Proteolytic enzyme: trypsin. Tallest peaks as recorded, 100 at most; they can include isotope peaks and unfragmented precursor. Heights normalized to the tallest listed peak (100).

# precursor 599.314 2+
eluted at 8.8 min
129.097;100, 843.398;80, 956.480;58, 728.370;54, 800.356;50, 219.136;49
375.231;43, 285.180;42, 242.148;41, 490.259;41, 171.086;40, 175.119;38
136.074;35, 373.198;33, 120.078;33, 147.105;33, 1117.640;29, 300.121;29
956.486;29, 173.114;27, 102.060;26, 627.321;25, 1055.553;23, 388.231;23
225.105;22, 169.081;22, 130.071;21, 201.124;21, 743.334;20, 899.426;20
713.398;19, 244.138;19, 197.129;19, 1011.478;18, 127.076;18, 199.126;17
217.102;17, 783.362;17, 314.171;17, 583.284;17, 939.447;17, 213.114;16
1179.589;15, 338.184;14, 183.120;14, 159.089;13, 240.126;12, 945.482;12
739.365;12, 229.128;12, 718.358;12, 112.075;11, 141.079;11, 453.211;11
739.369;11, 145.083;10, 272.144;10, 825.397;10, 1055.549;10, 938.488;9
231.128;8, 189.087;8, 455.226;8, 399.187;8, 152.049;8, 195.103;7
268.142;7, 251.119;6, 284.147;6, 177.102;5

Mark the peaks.
m/z 175.12: y1
m/z 375.23: y3
m/z 490.26: y4
m/z 627.32: y5
m/z 728.37: y6
m/z 843.40: y7
m/z 956.48: y8
m/z 1055.55: y9
m/z 242.15: b3
m/z 939.45: y8-NH3
m/z 453.21: internal HN[Deamidated]SL

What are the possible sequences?
AAVLDTHN[Deamidated]SLR (firm, 98%)

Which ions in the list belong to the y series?
y1, y3, y4, y5, y6, y7, y8 and y9.